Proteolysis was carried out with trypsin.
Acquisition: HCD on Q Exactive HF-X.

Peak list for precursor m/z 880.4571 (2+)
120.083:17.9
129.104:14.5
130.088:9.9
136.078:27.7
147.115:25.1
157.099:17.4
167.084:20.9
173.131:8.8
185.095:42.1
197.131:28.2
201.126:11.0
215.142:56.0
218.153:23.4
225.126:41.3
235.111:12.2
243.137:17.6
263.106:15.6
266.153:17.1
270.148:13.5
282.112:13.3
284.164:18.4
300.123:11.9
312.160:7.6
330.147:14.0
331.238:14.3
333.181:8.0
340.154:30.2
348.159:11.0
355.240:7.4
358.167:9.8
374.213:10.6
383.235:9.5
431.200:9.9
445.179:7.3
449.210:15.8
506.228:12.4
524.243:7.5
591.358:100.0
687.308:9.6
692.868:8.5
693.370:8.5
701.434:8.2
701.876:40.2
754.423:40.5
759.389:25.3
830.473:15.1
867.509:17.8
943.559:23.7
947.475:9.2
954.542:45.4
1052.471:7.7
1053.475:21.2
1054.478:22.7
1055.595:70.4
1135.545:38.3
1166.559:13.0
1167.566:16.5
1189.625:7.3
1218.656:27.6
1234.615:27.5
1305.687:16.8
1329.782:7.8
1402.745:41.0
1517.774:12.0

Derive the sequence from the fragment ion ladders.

For the precursor at m/z 880.4571 in charge state 2+, the neutral mass is 1758.900 Da.

y ions: C-terminus first, starting mass water plus a proton (19.018):
y1 147.115: +128.097 = K
y2 218.153: +71.038 = A
y3 331.238: +113.085 = L/I
y5 591.358: +260.120 = a gap (could be L/I + M(+15.99), or P + Y, in either order)
y6 754.423: +163.065 = Y
y7 867.509: +113.086 = L/I
y8 954.542: +87.033 = S
y9 1055.595: +101.053 = T
y10 1218.656: +163.061 = Y
y11 1305.687: +87.031 = S
y12 1402.745: +97.058 = P
y13 1517.774: +115.029 = D
Step from the final y ion to the whole peptide (MH+): 242.13 = a gap (could be E + L/I, or K + N, in either order)

In the b series, reading runs from the N-terminus and begins at a proton (1.007):
b2 243.137: +242.130 = a gap (could be E + L/I, or K + N, in either order)
b3 358.167: +115.030 = D

So far the sequence reads [gap 242.130]DPSYTSLY[gap 260.120]LAK, with masses in place of the unread parts. Leu and Ile weigh the same, so both are written L.

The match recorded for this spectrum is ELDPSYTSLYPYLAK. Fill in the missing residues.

Gap 242.130 -> EL (242.127)
Gap 260.120 -> PY (260.116)
The peptide's calculated mass is 1758.872 Da.

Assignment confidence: confident, 99%
Labelled peaks:
129.10  y1-H2O+
130.09  y1-NH3+
136.08  Imm-Y
147.12  y1+
157.10  internal-PS-CO
167.08  internal-PS-H2O
185.10  internal-PS
201.13  y2-NH3+
215.14  a2+
218.15  y2+
225.13  b2-H2O+
243.14  b2+
282.11  internal-DPS-H2O
300.12  internal-DPS
330.15  internal-PSY-H2O
331.24  y3+
340.15  b3-H2O+
348.16  internal-PSY
358.17  b3+
374.21  internal-LYP
449.21  internal-PSYT
524.24  b5-H2O+
591.36  y5+
687.31  b6-H2O+
692.87  y12-H2O++
693.37  y12-H2O++ iso1
701.88  y12++
754.42  y6+
759.39  y13++
867.51  y7+
954.54  y8+
1055.60  y9+
1218.66  y10+
1305.69  y11+
1402.75  y12+
1517.77  y13+